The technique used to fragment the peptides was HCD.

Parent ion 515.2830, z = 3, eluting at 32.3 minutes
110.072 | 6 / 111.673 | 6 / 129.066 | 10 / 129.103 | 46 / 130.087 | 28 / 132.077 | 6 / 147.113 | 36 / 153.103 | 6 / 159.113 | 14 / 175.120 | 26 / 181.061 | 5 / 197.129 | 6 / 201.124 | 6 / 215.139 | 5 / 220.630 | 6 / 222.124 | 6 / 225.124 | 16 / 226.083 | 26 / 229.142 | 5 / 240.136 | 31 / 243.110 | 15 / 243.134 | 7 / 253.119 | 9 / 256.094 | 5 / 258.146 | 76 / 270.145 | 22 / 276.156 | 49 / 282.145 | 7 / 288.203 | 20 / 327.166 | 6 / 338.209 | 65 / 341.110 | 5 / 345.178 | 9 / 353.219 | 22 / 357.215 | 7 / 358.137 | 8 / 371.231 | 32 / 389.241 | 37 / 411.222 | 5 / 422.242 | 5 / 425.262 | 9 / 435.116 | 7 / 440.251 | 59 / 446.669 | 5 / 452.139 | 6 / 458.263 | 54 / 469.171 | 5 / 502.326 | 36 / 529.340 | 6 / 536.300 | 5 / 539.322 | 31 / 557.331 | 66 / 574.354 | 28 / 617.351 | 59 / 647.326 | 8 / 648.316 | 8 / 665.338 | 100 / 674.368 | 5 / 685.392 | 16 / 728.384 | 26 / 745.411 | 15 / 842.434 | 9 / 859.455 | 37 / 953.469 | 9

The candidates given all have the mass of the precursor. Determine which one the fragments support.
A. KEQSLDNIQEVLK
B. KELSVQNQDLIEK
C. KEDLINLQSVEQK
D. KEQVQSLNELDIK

KELSVQNQDLIEK, candidate B. Number of matched b and y ions: 4 for A, 12 for B, 2 for C and 3 for D.

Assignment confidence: very strong, 99%
Ion assignments: y1-H2O 129.103; y1-NH3 130.087; y1 147.113; int LS 201.124; int EL-CO 215.139; b4-H2O²⁺ 220.630; int EL-H2O 225.124; b2-H2O 240.136; int QN 243.110; int EL 243.134; b2 258.146; y2 276.156; b3-H2O 353.219; int NQD 358.137; b3 371.231; y3 389.241; b4-H2O 440.251; b4 458.263; y4 502.326; a5 529.340; b5-H2O 539.322; b5 557.331; y5 617.351; b6 685.392; y6-NH3 728.384; y6 745.411; y7-NH3 842.434; y7 859.455